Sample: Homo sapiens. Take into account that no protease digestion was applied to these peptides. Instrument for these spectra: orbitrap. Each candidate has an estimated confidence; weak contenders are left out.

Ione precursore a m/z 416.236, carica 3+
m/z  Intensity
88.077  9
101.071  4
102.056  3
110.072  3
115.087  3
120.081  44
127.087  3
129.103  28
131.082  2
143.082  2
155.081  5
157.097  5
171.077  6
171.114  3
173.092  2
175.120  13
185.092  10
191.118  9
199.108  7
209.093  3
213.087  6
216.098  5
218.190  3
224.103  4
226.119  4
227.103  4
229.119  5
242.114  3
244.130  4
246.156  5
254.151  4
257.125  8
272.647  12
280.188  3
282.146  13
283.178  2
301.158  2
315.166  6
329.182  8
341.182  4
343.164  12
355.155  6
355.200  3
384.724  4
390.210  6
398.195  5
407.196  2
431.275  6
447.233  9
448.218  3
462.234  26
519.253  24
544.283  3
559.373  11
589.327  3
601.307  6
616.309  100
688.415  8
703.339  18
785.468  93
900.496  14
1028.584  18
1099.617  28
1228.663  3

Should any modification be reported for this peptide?
No modification to report.

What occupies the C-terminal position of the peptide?
Arginine [R].

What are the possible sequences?
FAKDPEKQKR
Probability correct: 0.99

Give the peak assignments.
175.120: y1+, 431.275: y3+, 559.373: y4+, 280.188: y4++, 688.415: y5+, 785.468: y6+, 900.496: y7+, 1028.584: y8+, 1099.617: y9+, 462.234: b4+, 384.724: y6-NH3++, 191.118: a2+, 185.092: internal DP-CO, 199.108: internal PE-CO, 209.093: internal PE-H2O, 213.087: internal DP, 227.103: internal PE, 244.130: internal KD, 315.166: internal AKD, 341.182: internal KDP, 355.200: internal PEK, 101.071: immonium Q, 102.056: immonium E, 120.081: immonium F